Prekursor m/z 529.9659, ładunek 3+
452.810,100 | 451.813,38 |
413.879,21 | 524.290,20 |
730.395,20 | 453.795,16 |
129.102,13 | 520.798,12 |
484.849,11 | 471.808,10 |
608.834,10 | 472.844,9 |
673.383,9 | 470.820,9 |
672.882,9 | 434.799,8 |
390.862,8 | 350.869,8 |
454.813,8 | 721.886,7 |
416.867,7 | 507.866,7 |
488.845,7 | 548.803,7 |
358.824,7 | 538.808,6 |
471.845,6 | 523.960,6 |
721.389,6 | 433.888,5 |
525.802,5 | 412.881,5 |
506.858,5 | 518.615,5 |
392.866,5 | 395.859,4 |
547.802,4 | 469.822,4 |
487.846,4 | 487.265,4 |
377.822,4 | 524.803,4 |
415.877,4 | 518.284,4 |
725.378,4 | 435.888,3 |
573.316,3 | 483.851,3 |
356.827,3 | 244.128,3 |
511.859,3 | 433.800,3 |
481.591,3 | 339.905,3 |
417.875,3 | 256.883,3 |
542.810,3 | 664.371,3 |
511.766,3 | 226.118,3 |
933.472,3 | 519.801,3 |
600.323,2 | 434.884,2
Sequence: KDKAIVAHNRHGNK
Reliability: very high
Alternatives: nothing close
Mods: none
Molecular formula: C67H114N26O19
Calculated monoisotopic mass: 1586.8754 Da
Share of listed intensity explained: 23%
Cleavages seen: 8 of 13
Protein match: Platelet endothelial cell adhesion molecule (PECAM1, P16284)
Position in protein: 274-287
Peak labels: 129.102 y(1)-H2O; 226.118 b(2)-H2O; 244.128 b(2); 487.265 y(13)³⁺; 523.960 precursor-H2O³⁺; 524.290 precursor-NH3³⁺; 573.316 y(10)²⁺; 600.323 y(11)-NH3²⁺; 608.834 y(11)²⁺; 664.371 b(12)²⁺; 672.882 y(12)²⁺; 673.383 y(12)²⁺ 13C; 721.389 b(13)²⁺; 721.886 y(13)-NH3²⁺; 725.378 y(6); 730.395 y(13)²⁺; 933.472 y(8)

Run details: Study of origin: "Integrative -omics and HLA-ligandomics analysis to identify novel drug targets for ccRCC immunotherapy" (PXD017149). Species of origin: Homo sapiens. Sample conditions: material: tumor tissue; clinical group: clear cell renal cell carcinoma; extract: HLA class II peptides (Tü39 and L243 immunoprecipitation). These peptides were analyzed without prior protease digestion. MS instrument: LTQ Orbitrap | fragmentation: HCD.